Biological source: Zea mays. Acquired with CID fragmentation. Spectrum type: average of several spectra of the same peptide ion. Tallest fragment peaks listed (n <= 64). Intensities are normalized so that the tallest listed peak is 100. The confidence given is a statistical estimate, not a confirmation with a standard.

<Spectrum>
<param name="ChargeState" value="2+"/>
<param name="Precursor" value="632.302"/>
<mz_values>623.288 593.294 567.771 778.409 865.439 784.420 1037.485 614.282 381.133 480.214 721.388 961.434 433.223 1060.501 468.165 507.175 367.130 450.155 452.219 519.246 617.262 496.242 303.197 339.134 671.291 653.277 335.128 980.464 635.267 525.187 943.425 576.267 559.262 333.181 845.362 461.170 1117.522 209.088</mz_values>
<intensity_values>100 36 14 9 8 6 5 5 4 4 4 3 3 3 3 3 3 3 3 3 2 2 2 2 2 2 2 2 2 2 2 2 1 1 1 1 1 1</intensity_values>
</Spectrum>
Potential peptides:
- EPGDSGKPYSAR (99%)
Modified residues: none; Elemental formula: C53H82N16O20
Assigned peaks: b2-H2O = 209.088, y3 = 333.181, b4-H2O = 381.133, y8^2+ = 433.223, b5-H2O = 468.165, y4 = 496.242, y10^2+ = 519.246, b6-H2O = 525.187, y11-NH3^2+ = 559.262, y11^2+ = 567.771, y5-NH3 = 576.267, y5 = 593.294, parent-H2O^2+ = 623.288, b7-H2O = 653.277, b7 = 671.291, y6 = 721.388, y7 = 778.409, y8 = 865.439, y9 = 980.464, y10 = 1037.485